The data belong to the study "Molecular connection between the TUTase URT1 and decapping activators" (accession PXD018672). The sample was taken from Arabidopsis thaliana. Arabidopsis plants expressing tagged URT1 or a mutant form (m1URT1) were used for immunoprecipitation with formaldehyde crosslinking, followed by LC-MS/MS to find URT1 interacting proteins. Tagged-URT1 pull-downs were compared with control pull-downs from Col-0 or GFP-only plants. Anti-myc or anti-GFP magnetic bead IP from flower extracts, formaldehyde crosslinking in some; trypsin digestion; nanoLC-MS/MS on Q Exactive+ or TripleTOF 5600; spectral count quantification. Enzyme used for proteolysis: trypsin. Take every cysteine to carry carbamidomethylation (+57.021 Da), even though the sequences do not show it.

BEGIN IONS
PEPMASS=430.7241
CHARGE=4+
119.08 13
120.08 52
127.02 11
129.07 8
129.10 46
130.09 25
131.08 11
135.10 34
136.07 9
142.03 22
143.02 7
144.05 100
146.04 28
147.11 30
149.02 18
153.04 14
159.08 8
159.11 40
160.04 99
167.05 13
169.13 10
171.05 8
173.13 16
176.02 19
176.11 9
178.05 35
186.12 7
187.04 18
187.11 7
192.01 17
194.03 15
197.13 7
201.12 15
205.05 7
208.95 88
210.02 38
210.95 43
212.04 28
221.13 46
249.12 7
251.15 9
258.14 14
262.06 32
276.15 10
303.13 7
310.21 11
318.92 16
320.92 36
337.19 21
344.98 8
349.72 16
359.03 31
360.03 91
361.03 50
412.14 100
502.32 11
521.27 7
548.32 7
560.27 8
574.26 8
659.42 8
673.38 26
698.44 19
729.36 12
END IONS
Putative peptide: ASSEEHLMHPVLIEK (very likely)
Formula: C75H122N20O24S
Calculated mass: 1718.8662 Da
Share of listed intensity explained: 14%
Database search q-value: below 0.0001
Precursor neutral mass: 1718.867 Da
Stretches of unproven order: A1-S2, S3-E4, E5-H9, P10-V11
Identified fragments: 129.10 [y1-18] | 130.09 [y1-17] | 131.08 [a2] | 147.11 [y1] | 159.08 [b2] | 258.14 [y2-18] | 276.15 [y2] | 349.72 [y6^2] | 502.32 [y4] | 521.27 [y13^3] | 673.38 [y11^2] | 698.44 [y6]